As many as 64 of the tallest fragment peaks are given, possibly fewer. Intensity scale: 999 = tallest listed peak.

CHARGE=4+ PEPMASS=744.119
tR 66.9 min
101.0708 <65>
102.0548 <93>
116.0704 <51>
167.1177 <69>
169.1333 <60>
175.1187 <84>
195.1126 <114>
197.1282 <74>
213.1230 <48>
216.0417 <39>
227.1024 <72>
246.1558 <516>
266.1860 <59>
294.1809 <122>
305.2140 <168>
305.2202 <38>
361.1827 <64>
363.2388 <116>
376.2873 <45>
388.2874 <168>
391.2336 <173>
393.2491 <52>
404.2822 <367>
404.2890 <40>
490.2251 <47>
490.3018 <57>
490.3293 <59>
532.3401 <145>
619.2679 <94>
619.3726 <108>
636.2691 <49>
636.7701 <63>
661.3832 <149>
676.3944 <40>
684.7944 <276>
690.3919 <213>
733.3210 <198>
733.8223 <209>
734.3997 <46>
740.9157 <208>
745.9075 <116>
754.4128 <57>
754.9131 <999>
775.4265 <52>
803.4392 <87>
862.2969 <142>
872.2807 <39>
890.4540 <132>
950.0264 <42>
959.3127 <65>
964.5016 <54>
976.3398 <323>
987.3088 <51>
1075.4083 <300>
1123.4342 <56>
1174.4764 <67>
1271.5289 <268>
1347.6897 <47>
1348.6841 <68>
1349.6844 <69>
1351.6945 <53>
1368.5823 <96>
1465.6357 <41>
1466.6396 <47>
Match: (tmtpro)-VQENDGK(tmtpro)EPPPVVNY(ph)EEDAR
Certainty: 99%
Runners-up: none found
Calculated mass: 2972.4414 Da
Bonds covered: 18 of 19
From protein: Tyrosine-protein kinase Fer (FER, P16591)
Residues: 388-407
Measured neutral mass: 2972.447 Da
Residues whose order the peaks leave open: G6-K7
Annotation: 175.1187 [y1+]; 246.1558 [y2+]; 361.1827 [y3+]; 490.2251 [y4+]; 619.2679 [y5+]; 862.2969 [y6+]; 976.3398 [y7+]; 1075.4083 [y8+]; 1174.4764 [y9+]; 1271.5289 [y10+]; 636.2691 [y10++]; 1368.5823 [y11+]; 684.7944 [y11++]; 1465.6357 [y12+]; 733.3210 [y12++]; 404.2822 [b1+]; 532.3401 [b2+]; 661.3832 [b3+]; 775.4265 [b4+]; 890.4540 [b5+]; 690.3919 [b7++]; 754.9131 [b8++]; 803.4392 [b9++]; 950.0264 [b12++]; 959.3127 [y7-NH3+]; 745.9075 [b8-H2O++]; 376.2873 [a1+]; 167.1177 [internal PP-CO]; 169.1333 [internal PV-CO]; 195.1126 [internal PP]; 197.1282 [internal PV]; 227.1024 [internal EP]; 294.1809 [internal PPV]; 391.2336 [internal PPPV]; 393.2491 [internal PPVV]; 490.3018 [internal PPPVV]; 490.3293 [internal GK(tmtpro)]; 619.3726 [internal GK(tmtpro)E]; 734.3997 [internal DGK(tmtpro)E]; 101.0708 [imm. Q]; 102.0548 [imm. E]; 216.0417 [imm. Y(ph)]; 305.2140 [cleaved tag]; 636.7701 [y10++ M+1]; 733.8223 [y12++ M+1]; 1466.6396 [y12+ M+1]

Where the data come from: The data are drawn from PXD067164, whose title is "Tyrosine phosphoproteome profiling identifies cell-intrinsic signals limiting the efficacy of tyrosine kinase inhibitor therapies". Species: Homo sapiens. Sample conditions: material: cultured cancer cells; medium: RPMI-1640 with 10% FBS; extract: phosphotyrosine peptide immunoprecipitation then Fe-NTA enrichment. The proteins underwent trypsin digestion. The fragmentation method was HCD, and the measurements were made on Orbitrap Exploris 480.